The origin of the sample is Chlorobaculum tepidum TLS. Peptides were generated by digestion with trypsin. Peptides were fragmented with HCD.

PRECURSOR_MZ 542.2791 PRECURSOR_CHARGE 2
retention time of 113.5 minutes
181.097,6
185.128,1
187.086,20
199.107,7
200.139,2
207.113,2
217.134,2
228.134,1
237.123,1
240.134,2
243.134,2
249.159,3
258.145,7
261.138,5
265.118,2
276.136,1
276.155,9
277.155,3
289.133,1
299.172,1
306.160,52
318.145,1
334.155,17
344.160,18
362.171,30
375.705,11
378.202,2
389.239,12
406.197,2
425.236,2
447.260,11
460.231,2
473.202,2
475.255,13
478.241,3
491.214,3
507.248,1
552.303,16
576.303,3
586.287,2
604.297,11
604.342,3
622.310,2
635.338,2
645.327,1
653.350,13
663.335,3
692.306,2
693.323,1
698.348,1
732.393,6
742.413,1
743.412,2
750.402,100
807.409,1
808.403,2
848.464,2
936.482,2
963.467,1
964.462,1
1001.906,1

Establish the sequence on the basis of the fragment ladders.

The precursor is at m/z 542.2791, its charge is 2+, and its neutral mass is 1082.544 Da.

The y series goes from the C-terminus, and its starting value is water plus a proton (19.018):
y2 276.155: +257.137 = a gap that may be E + K, or R + T (this step gives no order)
y3 389.239: +113.084 = L/I
y4 552.303: +163.064 = Y
y5 653.350: +101.047 = T
y6 750.402: +97.052 = P
y7 936.482: +186.080 = W
MH+ - last y ion: 147.07 = F

From the N-terminus, the b series, with one proton (1.007) as its origin:
b2 334.155: +333.148 = a gap that may be F + W (this step gives no order)
b 808.403: +474.248 = an unread stretch
Whole peptide (MH+, less water) minus the last b ion: 257.14 = a gap that may be E + K, or R + T (this step gives no order)

These singly charged ions give only part of the sequence: FWPTYL<257.137>. L is written for L/I.

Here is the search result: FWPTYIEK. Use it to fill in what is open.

EK weighs 257.138, for the gap of 257.137.
Peptide mass: 1082.544 Da (calculated).

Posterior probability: 0.99
Interpreted peaks: 181.097 is int. PT-H2O | 199.107 is int. PT | 237.123 is int. TY-CO | 243.134 is int. IE | 249.159 is int. YI-CO | 258.145 is y2-H2O | 265.118 is int. TY | 276.155 is y2 | 277.155 is int. YI | 306.160 is a2 | 334.155 is b2 | 344.160 is int. PTY-H2O | 362.171 is int. PTY | 375.705 is y6++ | 378.202 is int. TYI | 389.239 is y3 | 406.197 is int. YIE | 460.231 is y7-NH3++ | 475.255 is int. PTYI | 507.248 is int. TYIE | 552.303 is y4 | 604.297 is int. PTYIE | 635.338 is y5-H2O | 653.350 is y5 | 732.393 is y6-H2O | 750.402 is y6 | 808.403 is b6 | 936.482 is y7